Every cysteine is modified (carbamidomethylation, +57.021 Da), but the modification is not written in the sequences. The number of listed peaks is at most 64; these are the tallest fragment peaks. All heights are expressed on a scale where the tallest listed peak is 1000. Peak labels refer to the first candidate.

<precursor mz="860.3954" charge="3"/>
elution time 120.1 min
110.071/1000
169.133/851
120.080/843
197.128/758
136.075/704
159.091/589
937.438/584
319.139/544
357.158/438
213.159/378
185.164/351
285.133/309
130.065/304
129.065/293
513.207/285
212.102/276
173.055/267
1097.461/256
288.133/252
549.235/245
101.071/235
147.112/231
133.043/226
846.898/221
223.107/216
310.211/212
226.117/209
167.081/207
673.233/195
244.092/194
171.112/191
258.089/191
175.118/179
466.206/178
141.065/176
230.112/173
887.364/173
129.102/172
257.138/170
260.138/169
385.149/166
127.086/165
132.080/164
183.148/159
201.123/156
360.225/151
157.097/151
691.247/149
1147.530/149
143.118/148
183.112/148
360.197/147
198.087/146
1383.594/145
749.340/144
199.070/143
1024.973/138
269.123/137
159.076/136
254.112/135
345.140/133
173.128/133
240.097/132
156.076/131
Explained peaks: imm. Q at 101.07; imm. H at 110.07; imm. F at 120.08; int. GA at 129.07; imm. C(cam) at 133.04; imm. Y at 136.08; int. GT-H2O at 141.07; int. IG-CO at 143.12; int. GT at 159.08; imm. W at 159.09; int. PV-CO at 169.13; int. IG at 171.11; b2 at 173.06; int. SI-CO at 173.13; int. SI-H2O at 183.11; int. VI-CO at 185.16; int. PV at 197.13; int. SI at 201.12; int. TQ-H2O at 212.10; int. VI at 213.16; int. TQ at 230.11; b3 at 244.09; int. FH-CO at 257.14; int. CP at 258.09; int. TW-CO at 260.14; int. FH at 285.13; int. TW at 288.13; int. PVI at 310.21; y2 at 319.14; b4 at 345.14; int. CPV at 357.16; y3 at 466.21; b5-H2O at 513.21; y9^2 at 549.24; b6-H2O at 673.23; b6 at 691.25; y15^2 at 846.90; b8 at 887.36; y8 at 937.44; y18^2 at 1024.97; y9 at 1097.46; y12 at 1383.59
Peptide: DGATWCPVPVIGTQCPSSSIFHY 99%
Modifications: only the fixed ones
Precursor error: +0.9 ppm
Share of listed intensity explained: 78%
Backbone bonds with an ion: 11 of 22
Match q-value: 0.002
From protein: BMA-SUP-1 (bma-sup-1, A0A0K0K045)
Protein positions: 33-55
Species: Brugia malayi
Measured neutral mass: 2578.164 Da

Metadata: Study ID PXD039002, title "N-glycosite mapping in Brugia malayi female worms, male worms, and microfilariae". The biological source of the sample is Brugia malayi. Sample conditions: material: microfilariae; time: microfilariae; treatment: PNGase F deglycosylation in 18O water; extract: total tryptic peptides (no enrichment). Proteolysis was carried out with trypsin. Fragmentation was carried out by HCD, with Q Exactive as the instrument.